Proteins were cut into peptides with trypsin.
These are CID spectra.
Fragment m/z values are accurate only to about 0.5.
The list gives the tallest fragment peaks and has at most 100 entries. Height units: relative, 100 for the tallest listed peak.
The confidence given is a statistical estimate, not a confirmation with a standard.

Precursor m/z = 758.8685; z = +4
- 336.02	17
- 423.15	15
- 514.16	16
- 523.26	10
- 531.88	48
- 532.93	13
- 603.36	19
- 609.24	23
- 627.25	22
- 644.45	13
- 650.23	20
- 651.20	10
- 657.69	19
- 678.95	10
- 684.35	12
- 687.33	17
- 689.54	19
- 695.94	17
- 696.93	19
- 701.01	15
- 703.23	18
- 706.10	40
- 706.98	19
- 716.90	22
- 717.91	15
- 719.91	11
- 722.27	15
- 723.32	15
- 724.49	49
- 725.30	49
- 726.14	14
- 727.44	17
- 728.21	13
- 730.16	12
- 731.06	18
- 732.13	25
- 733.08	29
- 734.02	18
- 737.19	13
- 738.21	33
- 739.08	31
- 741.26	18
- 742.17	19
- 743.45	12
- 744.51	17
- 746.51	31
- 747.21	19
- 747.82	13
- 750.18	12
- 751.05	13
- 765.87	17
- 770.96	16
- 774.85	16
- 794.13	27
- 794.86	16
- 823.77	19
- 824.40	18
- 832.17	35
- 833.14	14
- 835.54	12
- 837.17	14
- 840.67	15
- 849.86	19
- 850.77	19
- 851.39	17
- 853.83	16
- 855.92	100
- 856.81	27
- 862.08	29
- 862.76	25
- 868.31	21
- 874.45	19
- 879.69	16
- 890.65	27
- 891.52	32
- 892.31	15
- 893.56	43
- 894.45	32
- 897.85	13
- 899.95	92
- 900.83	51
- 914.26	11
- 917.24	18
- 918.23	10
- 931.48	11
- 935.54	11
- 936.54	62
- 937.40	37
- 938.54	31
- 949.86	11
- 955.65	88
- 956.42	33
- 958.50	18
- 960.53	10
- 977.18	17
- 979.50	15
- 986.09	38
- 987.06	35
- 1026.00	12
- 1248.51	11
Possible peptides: {"(cam)-YDLDFKSPDDPSRYITPDQLADLYK": "30%", "YDLDFKSPDD(cam)PSRYITPDQLADLYK": "10%", "YDLDFKSPD(cam)DPSRYITPDQLADLYK": "10%", "YD(cam)LDFKSPDDPSRYITPDQLADLYK": "10%"}
The doubt is over which residue is modified.
Peak assignments (best match):
- 336.02: b2
- 423.15: y3
- 531.88: y9^2 or b13^3
- 609.24: y5
- 722.27: y6
- 890.65: y15^2
- 899.95: y23^3
- 935.54: b15^2
- 986.09: b16^2